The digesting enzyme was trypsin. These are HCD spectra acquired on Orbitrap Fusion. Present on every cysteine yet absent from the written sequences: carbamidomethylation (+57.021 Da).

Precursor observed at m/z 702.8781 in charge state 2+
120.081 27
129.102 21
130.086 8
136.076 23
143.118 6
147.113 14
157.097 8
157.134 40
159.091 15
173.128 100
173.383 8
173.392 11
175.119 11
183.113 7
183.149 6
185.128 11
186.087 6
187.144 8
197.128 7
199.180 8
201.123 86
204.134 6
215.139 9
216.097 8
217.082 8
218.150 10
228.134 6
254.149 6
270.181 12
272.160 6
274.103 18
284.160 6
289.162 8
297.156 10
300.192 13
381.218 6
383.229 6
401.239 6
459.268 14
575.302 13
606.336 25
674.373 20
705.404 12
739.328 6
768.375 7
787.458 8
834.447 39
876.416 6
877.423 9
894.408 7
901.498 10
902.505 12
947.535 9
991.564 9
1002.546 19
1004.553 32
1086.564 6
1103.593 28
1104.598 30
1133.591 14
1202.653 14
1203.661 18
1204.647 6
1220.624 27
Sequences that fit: {"AISEGIEVFGINR": "99%"}
Elemental formula: C62H101N17O20
Error: +0.5 ppm
Intensity explained: 31%
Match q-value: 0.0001
Order not fixed by the main ion series: A1-I2, G10-I11
Fragment ions:
- 175.12: y1+
- 289.16: y2+
- 459.27: y4+
- 606.34: y5+
- 705.40: y6+
- 834.45: y7+
- 947.54: y8+
- 1004.55: y9+
- 1133.59: y10+
- 1220.62: y11+
- 185.13: b2+
- 272.16: b3+
- 254.15: b3-H2O+
- 157.13: a2+
- 274.10: int SEG
- 120.08: imm(F)
Likely co-fragmented peptide: SIVTTNLVDEIAK (2+, m/z 701.89): y1+ 147.11, b2+ 201.12, y2+ 218.15, b3+ 300.19, b4+ 401.24, y5+ 575.30, y6+ 674.37, y7+ 787.46, y8+ 901.50, y9+ 1002.55, y10+ 1103.59